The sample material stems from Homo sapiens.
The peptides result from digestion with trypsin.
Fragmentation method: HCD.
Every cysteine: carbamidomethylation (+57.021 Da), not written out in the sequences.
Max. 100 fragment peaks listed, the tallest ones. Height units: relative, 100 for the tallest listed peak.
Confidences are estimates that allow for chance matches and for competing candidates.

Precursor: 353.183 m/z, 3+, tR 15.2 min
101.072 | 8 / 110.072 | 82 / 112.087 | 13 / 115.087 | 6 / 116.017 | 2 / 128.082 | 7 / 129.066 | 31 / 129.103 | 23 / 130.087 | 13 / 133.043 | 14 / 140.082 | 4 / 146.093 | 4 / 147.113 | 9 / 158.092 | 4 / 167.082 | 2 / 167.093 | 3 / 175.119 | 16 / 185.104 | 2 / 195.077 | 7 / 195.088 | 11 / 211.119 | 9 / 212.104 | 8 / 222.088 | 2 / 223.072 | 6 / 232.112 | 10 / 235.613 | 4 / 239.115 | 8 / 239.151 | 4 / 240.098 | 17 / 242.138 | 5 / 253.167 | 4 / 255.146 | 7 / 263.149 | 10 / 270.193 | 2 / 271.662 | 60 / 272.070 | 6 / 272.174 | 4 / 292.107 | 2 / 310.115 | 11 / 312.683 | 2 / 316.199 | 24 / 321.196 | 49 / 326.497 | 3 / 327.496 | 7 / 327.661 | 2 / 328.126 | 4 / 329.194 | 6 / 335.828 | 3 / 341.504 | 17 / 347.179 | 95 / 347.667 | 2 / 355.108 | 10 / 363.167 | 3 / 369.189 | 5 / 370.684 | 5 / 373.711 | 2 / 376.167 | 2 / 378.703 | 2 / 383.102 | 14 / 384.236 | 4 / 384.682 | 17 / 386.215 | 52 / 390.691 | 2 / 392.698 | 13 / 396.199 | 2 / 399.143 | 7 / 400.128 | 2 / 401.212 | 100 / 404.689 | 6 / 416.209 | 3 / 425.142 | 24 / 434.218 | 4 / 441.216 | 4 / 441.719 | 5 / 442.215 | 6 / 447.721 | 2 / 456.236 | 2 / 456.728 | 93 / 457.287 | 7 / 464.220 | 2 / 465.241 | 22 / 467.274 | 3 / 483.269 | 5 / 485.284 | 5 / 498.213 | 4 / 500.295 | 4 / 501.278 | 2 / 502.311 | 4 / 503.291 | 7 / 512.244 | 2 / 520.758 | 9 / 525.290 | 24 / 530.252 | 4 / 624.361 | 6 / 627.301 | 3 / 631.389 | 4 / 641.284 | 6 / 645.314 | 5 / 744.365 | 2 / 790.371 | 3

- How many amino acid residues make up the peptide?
  Residue count: 9.

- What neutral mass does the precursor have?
  1056.527 Da, where the mass equals 3 times (m/z − 1.00728).

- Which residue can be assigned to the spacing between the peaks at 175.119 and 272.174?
  Gap 97.055: proline (P), residue mass 97.053.

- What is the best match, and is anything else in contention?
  {"QQCVRGGPR": "99%"}

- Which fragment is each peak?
  101.072 → a1
112.087 → immonium R-NH3
133.043 → immonium C(cam)
158.092 → y1-NH3
175.119 → y1
212.104 → internal-GGP
239.115 → b2-H2O
240.098 → b2-NH3
255.146 → y2-NH3
263.149 → y5-NH3 2+
271.662 → y5 2+
272.174 → y2
312.683 → y6-NH3 2+
321.196 → y6 2+
327.661 → b5-H2O 2+
329.194 → y3
347.179 → precursor-H2O 3+
369.189 → y4-NH3
384.682 → b7-H2O 2+
386.215 → y4
392.698 → y7-NH3 2+
399.143 → b3-H2O
400.128 → b3-NH3
401.212 → y7 2+
416.209 → internal-CVR
442.215 → b8 2+
456.728 → y8-NH3 2+
465.241 → y8 2+
498.213 → b4-H2O
525.290 → y5-NH3
624.361 → y6-NH3